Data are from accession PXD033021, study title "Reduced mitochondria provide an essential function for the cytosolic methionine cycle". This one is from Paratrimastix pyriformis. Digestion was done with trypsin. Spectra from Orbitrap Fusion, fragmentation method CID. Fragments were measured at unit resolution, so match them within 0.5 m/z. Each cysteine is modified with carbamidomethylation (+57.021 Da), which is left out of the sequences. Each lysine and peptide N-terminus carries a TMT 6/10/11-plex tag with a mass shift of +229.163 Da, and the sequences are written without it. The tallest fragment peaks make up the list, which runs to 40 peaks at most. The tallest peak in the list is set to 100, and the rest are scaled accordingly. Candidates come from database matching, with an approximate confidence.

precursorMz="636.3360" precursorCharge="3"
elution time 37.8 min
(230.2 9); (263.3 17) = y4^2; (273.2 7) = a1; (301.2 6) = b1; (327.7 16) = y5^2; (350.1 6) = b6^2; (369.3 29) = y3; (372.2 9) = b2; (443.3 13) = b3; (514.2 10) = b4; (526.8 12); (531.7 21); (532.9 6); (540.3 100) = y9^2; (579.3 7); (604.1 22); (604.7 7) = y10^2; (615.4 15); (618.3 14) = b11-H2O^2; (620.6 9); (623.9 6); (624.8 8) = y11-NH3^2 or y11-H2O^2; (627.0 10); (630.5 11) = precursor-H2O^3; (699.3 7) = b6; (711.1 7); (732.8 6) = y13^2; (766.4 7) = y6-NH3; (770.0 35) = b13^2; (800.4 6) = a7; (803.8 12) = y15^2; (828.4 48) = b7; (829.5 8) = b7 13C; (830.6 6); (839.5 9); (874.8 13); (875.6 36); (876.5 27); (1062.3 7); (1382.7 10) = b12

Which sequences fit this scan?
AAAAQGEPAQEERPPR (99%)